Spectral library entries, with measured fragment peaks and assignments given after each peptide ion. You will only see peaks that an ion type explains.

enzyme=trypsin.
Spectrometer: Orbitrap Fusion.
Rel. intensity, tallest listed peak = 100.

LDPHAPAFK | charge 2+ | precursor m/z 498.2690
m/z 120.081, intensità 28 "F immonium"; m/z 129.102, intensità 39 "y1-H2O"; m/z 130.086, intensità 31 "y1-NH3"; m/z 141.102, intensità 5 "AP-CO internal"; m/z 147.113, intensità 34 "y1"; m/z 169.097, intensità 16 "AP internal"; m/z 181.108, intensità 6 "HA-CO internal"; m/z 201.123, intensità 12 "a2";
m/z 207.124, intensità 19 "PH-CO internal"; m/z 209.103, intensità 23 "HA internal"; m/z 229.118, intensità 7 "b2"; m/z 235.119, intensità 100 "PH internal"; m/z 240.134, intensità 8 "APA internal"; m/z 276.171, intensità 8 "y2-H2O"; m/z 294.181, intensità 35 "y2"; m/z 306.156, intensità 25 "PHA internal";
m/z 316.165, intensità 14 "b6++"; m/z 335.687, intensità 68 "y6++"; m/z 365.217, intensità 7 "y3"; m/z 377.192, intensità 10 "HAPA internal"; m/z 384.213, intensità 44 "y7++"; m/z 387.202, intensità 9 "APAF internal"; m/z 444.259, intensità 5 "y4-H2O"; m/z 462.270, intensità 88 "y4";
m/z 463.232, intensità 5 "b4"; m/z 474.245, intensità 21 "PHAPA internal"; m/z 533.308, intensità 65 "y5"; m/z 534.264, intensità 6 "b5"; m/z 621.314, intensità 11 "PHAPAF internal"; m/z 670.366, intensità 29 "y6"; m/z 767.419, intensità 12 "y7"
Est. probability: 99%

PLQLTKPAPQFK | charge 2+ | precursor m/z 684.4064
m/z 129.102, intensità 25 "y1-H2O"; m/z 147.112, intensità 16 "y1"; m/z 183.149, intensità 77 "a2"; m/z 211.144, intensità 44 "b2"; m/z 214.155, intensità 12 "LQ-CO internal"; m/z 226.118, intensità 20 "PQ internal"; m/z 242.150, intensità 24 "LQ internal"; m/z 294.181, intensità 31 "y2";
m/z 339.202, intensità 93 "b3"; m/z 373.186, intensità 12 "PQF internal"; m/z 452.285, intensità 19 "b4"; m/z 519.292, intensità 76 "y4"; m/z 570.332, intensità 12 "y10-H2O++"; m/z 570.828, intensità 24 "y10-NH3++"; m/z 579.338, intensità 11 "y10++"; m/z 635.878, intensità 16 "y11++";
m/z 687.382, intensità 100 "y6"; m/z 815.475, intensità 24 "y7"; m/z 916.526, intensità 50 "y8"; m/z 1029.608, intensità 39 "y9"; m/z 1140.643, intensità 19 "y10-NH3"
Est. probability: 99%

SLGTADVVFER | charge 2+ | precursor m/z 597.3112
m/z 173.128, intensità 100 "a2"; m/z 175.119, intensità 11 "y1"; m/z 201.123, intensità 28 "b2"; m/z 240.134, intensità 17 "b3-H2O"; m/z 258.144, intensità 9 "b3"; m/z 451.230, intensità 12 "y3"; m/z 488.250, intensità 7 "y9-H2O++"; m/z 550.299, intensità 19 "y4";
m/z 649.368, intensità 34 "y5"; m/z 764.392, intensità 35 "y6"; m/z 835.432, intensità 30 "y7"; m/z 936.477, intensità 14 "y8"; m/z 975.488, intensità 14 "y9-H2O"; m/z 993.501, intensità 78 "y9"
Est. probability: 99%